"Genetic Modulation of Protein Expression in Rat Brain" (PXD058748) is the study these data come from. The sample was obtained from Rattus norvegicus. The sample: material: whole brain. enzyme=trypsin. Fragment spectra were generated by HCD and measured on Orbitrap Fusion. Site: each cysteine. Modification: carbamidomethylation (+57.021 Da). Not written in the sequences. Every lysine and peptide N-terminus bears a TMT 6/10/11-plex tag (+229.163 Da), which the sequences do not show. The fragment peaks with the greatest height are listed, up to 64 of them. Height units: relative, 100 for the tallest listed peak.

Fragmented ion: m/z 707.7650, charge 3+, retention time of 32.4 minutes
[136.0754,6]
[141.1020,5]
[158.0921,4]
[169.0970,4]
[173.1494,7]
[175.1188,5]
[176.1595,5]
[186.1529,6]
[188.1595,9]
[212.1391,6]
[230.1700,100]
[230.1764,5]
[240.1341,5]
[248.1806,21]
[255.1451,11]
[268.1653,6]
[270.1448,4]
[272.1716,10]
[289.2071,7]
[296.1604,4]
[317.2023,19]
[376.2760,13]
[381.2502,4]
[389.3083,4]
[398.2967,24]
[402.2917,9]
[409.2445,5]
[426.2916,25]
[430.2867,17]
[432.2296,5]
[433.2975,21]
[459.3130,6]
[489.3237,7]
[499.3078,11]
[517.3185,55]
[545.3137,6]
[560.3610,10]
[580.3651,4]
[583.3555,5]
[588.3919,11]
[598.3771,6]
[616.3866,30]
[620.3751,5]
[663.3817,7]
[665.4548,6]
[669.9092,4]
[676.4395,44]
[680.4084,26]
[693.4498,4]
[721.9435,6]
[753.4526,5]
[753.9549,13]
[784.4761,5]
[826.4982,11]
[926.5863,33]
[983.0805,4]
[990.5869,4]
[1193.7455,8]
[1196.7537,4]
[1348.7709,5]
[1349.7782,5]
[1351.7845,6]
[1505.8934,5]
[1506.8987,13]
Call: SLSVPAAGTAKPPTLPR, probability 99%
Molecular formula: C90[13C]8H167N23[15N]2O26 | Monoisotopic mass: 2120.2723 Da | Error: +0.4 ppm | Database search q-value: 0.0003 | Protein: Tuberin (Tsc2, P49816) | Taxon: Rattus norvegicus | Neutral mass: 2120.273 Da | Residues the ladder does not order: P5-A6, A7-K11, P13-L15
Annotated peaks:
[136.0754,6] (?)
[141.1020,5] (?)
[158.0921,4] (y1-NH3)
[169.0970,4] (?)
[173.1494,7] (?)
[175.1188,5] (y1)
[176.1595,5] (?)
[186.1529,6] (?)
[188.1595,9] (?)
[212.1391,6] (?)
[230.1700,100] (tag ion)
[230.1764,5] (?)
[240.1341,5] (internal PAA)
[248.1806,21] (?)
[255.1451,11] (y2-NH3)
[268.1653,6] (internal VPA)
[270.1448,4] (?)
[272.1716,10] (y2)
[289.2071,7] (a1)
[296.1604,4] (internal PPT)
[317.2023,19] (b1)
[376.2760,13] (?)
[381.2502,4] (?)
[389.3083,4] (?)
[398.2967,24] (?)
[402.2917,9] (a2)
[409.2445,5] (internal PPTL)
[426.2916,25] (?)
[430.2867,17] (b2)
[432.2296,5] (?)
[433.2975,21] (?)
[459.3130,6] (?)
[489.3237,7] (a3)
[499.3078,11] (b3-H2O)
[517.3185,55] (b3)
[545.3137,6] (?)
[560.3610,10] (?)
[580.3651,4] (?)
[583.3555,5] (y5)
[588.3919,11] (a4)
[598.3771,6] (b4-H2O)
[616.3866,30] (b4)
[620.3751,5] (?)
[663.3817,7] (y6-NH3)
[665.4548,6] (?)
[669.9092,4] (?)
[676.4395,44] (?)
[680.4084,26] (y6)
[693.4498,4] (?)
[721.9435,6] (?)
[753.4526,5] (y13 2+)
[753.9549,13] (?)
[784.4761,5] (b6)
[826.4982,11] (?)
[926.5863,33] (?)
[983.0805,4] (?)
[990.5869,4] (?)
[1193.7455,8] (?)
[1196.7537,4] (?)
[1348.7709,5] (?)
[1349.7782,5] (?)
[1351.7845,6] (?)
[1505.8934,5] (y13)
[1506.8987,13] (?)